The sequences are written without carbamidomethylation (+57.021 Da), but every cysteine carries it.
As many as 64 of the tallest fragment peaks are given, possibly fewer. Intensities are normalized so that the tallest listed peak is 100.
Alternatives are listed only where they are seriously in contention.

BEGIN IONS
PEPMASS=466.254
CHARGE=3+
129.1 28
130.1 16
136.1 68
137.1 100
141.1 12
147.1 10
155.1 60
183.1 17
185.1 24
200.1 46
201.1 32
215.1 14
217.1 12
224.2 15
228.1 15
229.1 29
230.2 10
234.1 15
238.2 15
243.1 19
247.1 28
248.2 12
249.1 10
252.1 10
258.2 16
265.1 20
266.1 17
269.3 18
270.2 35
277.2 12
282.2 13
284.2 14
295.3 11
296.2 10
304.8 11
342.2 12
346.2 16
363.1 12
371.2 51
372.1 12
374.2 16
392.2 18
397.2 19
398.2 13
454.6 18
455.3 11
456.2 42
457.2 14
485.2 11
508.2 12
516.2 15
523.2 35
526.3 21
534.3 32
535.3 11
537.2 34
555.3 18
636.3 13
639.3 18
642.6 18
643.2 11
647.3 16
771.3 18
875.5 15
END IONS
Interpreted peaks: y1-H2O = 137.1, immonium Y = 136.1, y1 = 155.1, y3 = 371.2, b5 = 523.2, y2 = 270.2, y4 = 534.3, b4 = 392.2, y5 = 647.3, b4-H2O = 374.2, b6 = 636.3, y3 M+1 = 372.1, b3-H2O = 277.2, y4 M+1 = 535.3, b3 = 295.3, y2-H2O = 252.1
Matches: {"TGK(+8.01)PMINLYTDK(+8.01)": "99%"}
Chemical formula: C49[13C]12H101N11[15N]4O19S | Monoisotopic mass: 1395.7403 Da | Source protein: TATA-binding protein-associated factor 2N (TAF15, Q92804) | Neutral mass: 1395.740 Da | Residues the ladder does not order: T1-K3

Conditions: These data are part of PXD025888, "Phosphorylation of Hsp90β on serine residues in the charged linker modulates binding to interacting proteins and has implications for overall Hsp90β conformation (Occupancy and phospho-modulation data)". The origin of the sample is Homo sapiens. Source instrument: Orbitrap Fusion. Fragments were measured at unit resolution, so match them within 0.5 m/z.